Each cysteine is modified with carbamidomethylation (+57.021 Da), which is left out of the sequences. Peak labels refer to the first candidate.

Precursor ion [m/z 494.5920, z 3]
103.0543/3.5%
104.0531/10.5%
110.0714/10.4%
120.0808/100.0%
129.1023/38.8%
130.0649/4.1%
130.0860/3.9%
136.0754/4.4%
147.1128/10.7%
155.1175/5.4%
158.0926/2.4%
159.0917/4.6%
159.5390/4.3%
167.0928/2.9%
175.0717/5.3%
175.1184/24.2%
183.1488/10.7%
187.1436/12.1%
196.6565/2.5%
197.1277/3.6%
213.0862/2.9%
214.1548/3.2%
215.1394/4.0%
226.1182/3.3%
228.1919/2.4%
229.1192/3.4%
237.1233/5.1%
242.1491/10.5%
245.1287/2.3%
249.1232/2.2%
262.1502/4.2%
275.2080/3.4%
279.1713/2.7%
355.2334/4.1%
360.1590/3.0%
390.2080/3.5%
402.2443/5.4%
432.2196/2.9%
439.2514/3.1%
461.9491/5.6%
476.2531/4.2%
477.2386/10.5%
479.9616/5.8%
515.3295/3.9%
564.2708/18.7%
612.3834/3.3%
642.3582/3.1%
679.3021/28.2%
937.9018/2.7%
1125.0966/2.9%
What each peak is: y(1) (175.12), y(2) (262.15), y(3) (390.21), y(4) (477.24), y(5) (564.27), y(6) (679.30), b(2) (242.15), b(3) (355.23), y(1)-17 (158.09), b(4)-17 (439.25), a(2) (214.15), internal SS (175.07), internal IT-28 (187.14), internal IT-18 (197.13), internal IT (215.14), internal LD (229.12), imm(F) (120.08)
What it could be:
  QLITSFLDSSQSR: 0.99
Formula: C63H104N18O23; Precursor mass error: +1.3 ppm; Share of listed intensity explained: 57%; Bond coverage: 8 of 12; Stretches of unproven order: Q1-L2, T4-L7

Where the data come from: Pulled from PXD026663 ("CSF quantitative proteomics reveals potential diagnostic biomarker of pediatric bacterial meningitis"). The sample was sourced from Homo sapiens. Sample conditions: material: cerebrospinal fluid. The proteins had been digested by trypsin. For these measurements the instrument was Q Exactive. Processing: isotope clusters collapsed and converted to charge 1; other peaks left as measured.